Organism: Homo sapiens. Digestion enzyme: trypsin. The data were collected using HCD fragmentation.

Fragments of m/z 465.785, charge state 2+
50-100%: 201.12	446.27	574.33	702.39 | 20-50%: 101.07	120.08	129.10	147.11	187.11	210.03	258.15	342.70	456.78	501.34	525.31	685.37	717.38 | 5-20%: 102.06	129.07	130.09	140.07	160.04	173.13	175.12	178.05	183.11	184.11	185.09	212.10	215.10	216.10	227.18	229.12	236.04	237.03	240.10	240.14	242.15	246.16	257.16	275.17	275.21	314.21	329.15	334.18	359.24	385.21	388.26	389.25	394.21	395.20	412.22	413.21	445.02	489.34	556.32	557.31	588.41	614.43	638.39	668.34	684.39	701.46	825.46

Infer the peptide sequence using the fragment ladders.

The precursor ion (m/z 465.785, charge 2+) has a neutral mass of 929.555 Da.

y series, reading in from the C-terminus, initial value water plus a proton (19.018):
y1 147.11: +128.09 = K
y2 275.17: +128.06 = Q
y3 388.26: +113.09 = L/I
y4 501.34: +113.08 = L/I
y5 614.43: +113.09 = L/I
y6 701.46: +87.03 = S
From the last y ion to the intact peptide (MH+): 229.10 = a mass that would fit Q + T

So far the sequence reads <gap 229.10>SLLLQK, with masses in place of the unread parts. I and L are not distinguished.

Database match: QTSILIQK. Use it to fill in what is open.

229.10 = QT (calculated 229.106)
Whole peptide: calculated 929.555 Da, measured 929.555.

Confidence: confident
Identified fragments: 101.07: a1; 129.10: y1-H2O; 130.09: y1-NH3; 147.11: y1; 212.10: b2-H2O; 257.16: y2-H2O; 258.15: y2-NH3; 275.17: y2; 314.21: int. SIL; 388.26: y3; 412.22: b4-H2O; 413.21: b4-NH3; 456.78: p-H2O²⁺; 501.34: y4; 525.31: b5-H2O; 614.43: y5; 638.39: b6-H2O; 701.46: y6